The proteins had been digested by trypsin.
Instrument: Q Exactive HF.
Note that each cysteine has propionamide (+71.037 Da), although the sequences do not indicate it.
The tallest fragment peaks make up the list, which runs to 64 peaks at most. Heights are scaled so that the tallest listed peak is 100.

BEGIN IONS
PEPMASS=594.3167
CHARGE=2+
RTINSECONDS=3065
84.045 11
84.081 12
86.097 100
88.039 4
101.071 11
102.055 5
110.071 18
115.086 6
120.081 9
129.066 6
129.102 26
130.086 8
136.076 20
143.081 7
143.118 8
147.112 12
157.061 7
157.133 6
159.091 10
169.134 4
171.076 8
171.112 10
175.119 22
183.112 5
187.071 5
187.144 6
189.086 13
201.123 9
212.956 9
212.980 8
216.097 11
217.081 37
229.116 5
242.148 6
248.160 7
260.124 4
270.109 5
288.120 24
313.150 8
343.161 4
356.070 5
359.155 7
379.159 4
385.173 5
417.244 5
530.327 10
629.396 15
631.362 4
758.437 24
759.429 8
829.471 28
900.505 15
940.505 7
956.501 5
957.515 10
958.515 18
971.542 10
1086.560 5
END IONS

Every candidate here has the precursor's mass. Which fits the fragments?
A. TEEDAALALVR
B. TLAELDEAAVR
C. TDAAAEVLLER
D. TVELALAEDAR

C = TDAAAEVLLER. Tally of matched b and y ions: 2 for A, 2 for B, 11 for C and 3 for D.

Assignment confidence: 99%
Fragment annotation: 175.119 [y1], 417.244 [y3], 530.327 [y4], 629.396 [y5], 758.437 [y6], 829.471 [y7], 900.505 [y8], 971.542 [y9], 217.081 [b2], 288.120 [b3], 359.155 [b4], 270.109 [b3-H2O], 189.086 [a2], 260.124 [a3], 115.086 [internal AA-CO], 143.081 [internal AA], 187.071 [internal DA], 201.123 [internal EV-CO], 229.116 [internal EV], 343.161 [internal AAAE], 84.045 [immonium E-H2O], 86.097 [immonium L/I], 88.039 [immonium D], 102.055 [immonium E]